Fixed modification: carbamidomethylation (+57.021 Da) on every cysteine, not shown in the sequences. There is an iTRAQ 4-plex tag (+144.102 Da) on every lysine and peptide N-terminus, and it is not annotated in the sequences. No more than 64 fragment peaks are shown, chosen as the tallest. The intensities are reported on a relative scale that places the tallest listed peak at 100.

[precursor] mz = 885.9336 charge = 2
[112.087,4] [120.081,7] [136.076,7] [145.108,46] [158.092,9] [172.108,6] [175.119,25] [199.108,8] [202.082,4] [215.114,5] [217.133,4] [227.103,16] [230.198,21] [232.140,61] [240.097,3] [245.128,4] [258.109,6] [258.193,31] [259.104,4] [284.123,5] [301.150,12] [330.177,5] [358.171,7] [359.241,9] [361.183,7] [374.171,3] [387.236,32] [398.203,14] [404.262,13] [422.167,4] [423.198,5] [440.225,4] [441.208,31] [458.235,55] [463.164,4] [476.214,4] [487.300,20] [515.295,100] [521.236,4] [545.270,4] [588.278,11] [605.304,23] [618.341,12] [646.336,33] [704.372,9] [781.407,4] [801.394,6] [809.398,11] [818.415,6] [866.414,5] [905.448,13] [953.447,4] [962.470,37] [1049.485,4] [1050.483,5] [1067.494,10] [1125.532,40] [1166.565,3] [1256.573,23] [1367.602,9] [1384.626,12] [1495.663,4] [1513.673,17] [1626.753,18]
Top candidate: LEQMYGSNVFPEGR (99%)
Molecular formula: C75[13C]3H119N20[15N]O24S; Calculated mass: 1769.8529 Da; Error: -0.1 ppm; Explained intensity: 92%; Bonds covered: 13 of 13; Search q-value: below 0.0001; Source protein: Sperm equatorial segment protein 1 (Spesp1, Q9D5A0); Position in protein: 308-321; Order not shown by the fragments: none
Marked peaks: y1 at 175.12, y2 at 232.14, y3 at 361.18, y4 at 458.24, y5 at 605.30, y6 at 704.37, y7 at 818.42, y8 at 905.45, y9 at 962.47, y10 at 1125.53, y11 at 1256.57, y12 at 1384.63, y13 at 1513.67, b1 at 258.19, b2 at 387.24, b3 at 515.30, b4 at 646.34, b5 at 809.40, b6 at 866.41, b7 at 953.45, b8 at 1067.49, b9 at 1166.57, y1-NH3 at 158.09, y2-NH3 at 215.11, y4-H2O at 440.23, y4-NH3 at 441.21, y5-NH3 at 588.28, y7-NH3 at 801.39, y12-NH3 at 1367.60, y13-H2O at 1495.66, b8-H2O at 1049.49, a1 at 230.20, a2 at 359.24, a3 at 487.30, a4 at 618.34, a5 at 781.41, internal PE-CO at 199.11, internal SN at 202.08, internal FP-CO at 217.13, internal PE at 227.10, internal EQ-H2O at 240.10, internal FP at 245.13, internal EQ at 258.11, internal GSN at 259.10, internal PEG at 284.12, internal SNV at 301.15, internal GSNV at 358.17, internal FPE at 374.17, internal YGSN at 422.17, immonium R-NH3 at 112.09, immonium F at 120.08, immonium Y at 136.08, whole tag at 145.11, b8-H2O iso1 at 1050.48

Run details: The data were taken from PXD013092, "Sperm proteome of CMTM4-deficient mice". Sample organism: Mus musculus. Sample conditions: material: sperm; itraq mix: Cmtm4 knockout and wild type. Peptides were produced with trypsin as the protease. Measurements were performed with Q Exactive as the instrument.